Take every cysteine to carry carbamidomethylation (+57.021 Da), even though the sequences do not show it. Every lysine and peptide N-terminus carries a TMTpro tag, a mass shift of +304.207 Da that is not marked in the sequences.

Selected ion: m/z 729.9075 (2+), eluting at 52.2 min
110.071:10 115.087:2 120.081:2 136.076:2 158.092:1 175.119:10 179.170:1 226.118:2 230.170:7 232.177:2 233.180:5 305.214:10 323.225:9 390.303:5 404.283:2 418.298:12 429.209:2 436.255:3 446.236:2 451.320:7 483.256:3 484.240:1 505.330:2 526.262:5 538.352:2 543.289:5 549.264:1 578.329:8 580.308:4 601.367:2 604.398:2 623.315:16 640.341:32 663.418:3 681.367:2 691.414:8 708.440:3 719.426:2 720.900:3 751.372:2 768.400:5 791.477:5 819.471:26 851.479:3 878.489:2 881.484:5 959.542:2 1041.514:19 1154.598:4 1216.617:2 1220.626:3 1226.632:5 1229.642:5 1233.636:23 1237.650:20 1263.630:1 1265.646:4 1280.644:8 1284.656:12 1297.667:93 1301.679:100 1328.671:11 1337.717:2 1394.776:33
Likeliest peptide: ICLQPPPSSR
Estimated probability: 0.99
Mods: only the fixed ones; Elemental formula: C57[13C]7H108N16[15N]2O18S; Calculated monoisotopic mass: 1457.7985 Da; Error: +1.3 ppm; Bond coverage: 7 of 9; Observed mass: 1457.800 Da; Residues whose order the peaks leave open: P7-S9
Annotated peaks: 175.119 is y1, 446.236 is y4, 543.289 is y5, 640.341 is y6, 768.400 is y7, 881.484 is y8, 1041.514 is y9, 418.298 is b1, 578.329 is b2, 691.414 is b3, 819.471 is b4, 158.092 is y1-NH3, 429.209 is y4-NH3, 526.262 is y5-NH3, 623.315 is y6-NH3, 751.372 is y7-NH3, 390.303 is a1, 663.418 is a3, 791.477 is a4, 720.900 is p-H2O²⁺, 436.255 is int. LQPP, 305.214 is intact tag

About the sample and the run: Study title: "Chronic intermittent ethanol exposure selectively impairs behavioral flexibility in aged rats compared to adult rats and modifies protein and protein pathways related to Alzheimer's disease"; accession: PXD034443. Taxon: Rattus norvegicus. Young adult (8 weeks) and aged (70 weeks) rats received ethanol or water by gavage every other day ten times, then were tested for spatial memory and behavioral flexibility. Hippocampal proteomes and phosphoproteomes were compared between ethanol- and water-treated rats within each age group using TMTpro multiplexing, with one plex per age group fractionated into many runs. Sample conditions: material: hippocampus; time: aged (70 weeks old at start); tmt mix: ethanol gavage and water gavage rats; fraction: 10. For digestion, trypsin was used. The instrument in this experiment was Q Exactive HF.